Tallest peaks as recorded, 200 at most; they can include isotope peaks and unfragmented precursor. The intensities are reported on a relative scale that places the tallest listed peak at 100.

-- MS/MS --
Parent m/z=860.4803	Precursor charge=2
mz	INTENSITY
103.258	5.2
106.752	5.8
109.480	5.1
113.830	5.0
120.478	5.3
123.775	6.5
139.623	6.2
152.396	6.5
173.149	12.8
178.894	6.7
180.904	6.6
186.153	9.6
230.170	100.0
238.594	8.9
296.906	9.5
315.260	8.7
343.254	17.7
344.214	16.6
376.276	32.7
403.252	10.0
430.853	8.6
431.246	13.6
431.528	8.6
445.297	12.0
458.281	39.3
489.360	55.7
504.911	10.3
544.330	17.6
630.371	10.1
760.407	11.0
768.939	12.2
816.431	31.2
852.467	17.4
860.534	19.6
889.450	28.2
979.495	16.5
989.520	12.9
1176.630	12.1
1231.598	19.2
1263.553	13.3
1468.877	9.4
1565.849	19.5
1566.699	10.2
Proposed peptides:
1) (tmt)-NSLSEEVQDLK(tmt), almost certain, 99%
PTMs: a TMT 6/10/11-plex tag on the N-terminus and a TMT 6/10/11-plex tag on K11
Elemental formula: C68[13C]8H128N16[15N]2O26
Precursor error: +0.2 ppm
Observed mass: 1718.946 Da
Residues the ladder does not order: S4-E5, V7-D9
Fragment ions:
mz,ion
230.17,cleaved tag
489.36,y2
376.28,y1
889.45,b6
1231.60,b9
544.33,b3
344.21,b1
431.25,b2
1176.63,y8
760.41,b5
403.25,a2

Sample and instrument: The sample comes from Canis lupus familiaris. Experimental condition: strain: MDCK-II. Digestion enzyme: trypsin. Instrument | Orbitrap Fusion Lumos.